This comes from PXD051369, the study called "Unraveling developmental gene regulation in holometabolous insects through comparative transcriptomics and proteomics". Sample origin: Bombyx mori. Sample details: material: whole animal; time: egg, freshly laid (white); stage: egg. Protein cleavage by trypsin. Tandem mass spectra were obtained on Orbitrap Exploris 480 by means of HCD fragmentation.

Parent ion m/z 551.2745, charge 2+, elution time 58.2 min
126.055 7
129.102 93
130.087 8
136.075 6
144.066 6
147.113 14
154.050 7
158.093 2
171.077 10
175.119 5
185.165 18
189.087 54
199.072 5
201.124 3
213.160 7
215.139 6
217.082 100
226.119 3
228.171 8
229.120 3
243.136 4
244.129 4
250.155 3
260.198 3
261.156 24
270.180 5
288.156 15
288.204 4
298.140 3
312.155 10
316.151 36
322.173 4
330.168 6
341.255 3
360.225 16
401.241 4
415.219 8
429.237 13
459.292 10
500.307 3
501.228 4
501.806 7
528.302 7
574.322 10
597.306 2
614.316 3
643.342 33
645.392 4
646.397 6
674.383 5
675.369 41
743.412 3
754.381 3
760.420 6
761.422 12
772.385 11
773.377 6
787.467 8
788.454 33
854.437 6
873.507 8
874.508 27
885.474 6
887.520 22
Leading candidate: DTIEPEELR
How sure: almost certain, 99%
Modified residues: none | Chemical formula: C46H76N12O19 | Theoretical neutral mass: 1100.5350 Da | Backbone bonds with an ion: 5 of 8 | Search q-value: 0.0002 | From protein: Heat shock protein 70-5 (101742213, I6XKQ0) | Organism: Bombyx mori
Peak annotations: {"175.119": "y1+", "288.204": "y2+", "643.342": "y5+", "322.173": "y5++", "772.385": "y6+", "885.474": "y7+", "217.082": "b2+", "330.168": "b3+", "158.093": "y1-NH3+", "754.381": "y6-H2O+", "199.072": "b2-H2O+", "312.155": "b3-H2O+", "189.087": "a2+"}
Likely also present: VKLDGSQLIK [z=2] - y1+ 147.113, b2+ 228.171, y2+ 260.198, b3+ 341.255, y6+ 645.392, y7+ 760.420, y8+ 873.507